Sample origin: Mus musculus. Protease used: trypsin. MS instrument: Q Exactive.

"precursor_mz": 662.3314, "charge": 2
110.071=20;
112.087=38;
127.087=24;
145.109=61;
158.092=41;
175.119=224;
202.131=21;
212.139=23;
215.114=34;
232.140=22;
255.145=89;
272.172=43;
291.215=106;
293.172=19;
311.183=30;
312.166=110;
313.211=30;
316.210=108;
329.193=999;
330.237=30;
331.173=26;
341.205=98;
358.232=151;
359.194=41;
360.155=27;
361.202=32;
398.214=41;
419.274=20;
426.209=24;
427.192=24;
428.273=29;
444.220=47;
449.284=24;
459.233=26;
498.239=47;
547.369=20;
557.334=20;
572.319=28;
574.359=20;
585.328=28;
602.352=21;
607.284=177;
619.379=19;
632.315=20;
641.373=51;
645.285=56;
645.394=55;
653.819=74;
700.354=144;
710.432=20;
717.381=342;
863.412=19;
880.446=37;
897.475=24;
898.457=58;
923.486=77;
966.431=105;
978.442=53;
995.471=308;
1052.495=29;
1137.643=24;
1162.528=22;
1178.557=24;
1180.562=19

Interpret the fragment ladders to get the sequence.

Precursor neutral mass is 1322.648 Da (m/z 662.3314, charge state 2+).

Here is the y series, read from the C-terminus and starting from water plus a proton (19.018):
y1 175.119: +156.101 = R
y2 272.172: +97.053 = P
y3 329.193: +57.021 = G
y4 444.220: +115.027 = a mass that would fit D
y5 607.284: +163.064 = Y
y(n) 966.431: +359.147 = residues not identified by this step
Subtract the last y ion from the whole peptide (MH+): 357.22 = a gap, perhaps G + R, or N + V, after taking off the terminal +144.10

Reading from the N-terminal end, the b series starts at a proton (1.007):
b1 202.131: +201.124 = G with the terminal +144.10
b2 358.232: +156.101 = R
b4 602.352: +244.120 = a gap, perhaps F + P, or L/I + M
b5 717.381: +115.029 = D
b6 880.446: +163.065 = Y
b7 995.471: +115.025 = a mass that would fit D
b8 1052.495: +57.024 = G
MH+ minus water minus the last b ion: 253.15 = a gap, perhaps P + R

Partial sequence: (itraq4)-GR[244.120]DY[115.025]GPR.

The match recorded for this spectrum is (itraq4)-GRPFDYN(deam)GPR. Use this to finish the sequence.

PF accounts for the 244.120 gap (calc. 244.121).
N(deam) accounts for the 115.025 gap (calc. 115.027).
Calculated mass 1322.649 Da; observed 1322.648 Da.

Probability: 99%
Annotated peaks:
Imm-R-NH3: 112.087
tag ion: 145.109
y1-NH3: 158.092
y1: 175.119
b1: 202.131
y2-NH3: 255.145
y2: 272.172
y3-H2O: 311.183
y3-NH3: 312.166
y3: 329.193
a2: 330.237
b2-NH3: 341.205
b2: 358.232
b5(2+): 359.194
internal PFD: 360.155
y4-H2O: 426.209
y4-NH3: 427.192
y4: 444.220
b7(2+): 498.239
a4: 574.359
b4-NH3: 585.328
b4: 602.352
y5: 607.284
precursor-NH3(2+): 653.819
b5-NH3: 700.354
b5: 717.381
b6-NH3: 863.412
b6: 880.446
y8: 966.431
b7-NH3: 978.442
b7: 995.471
b8: 1052.495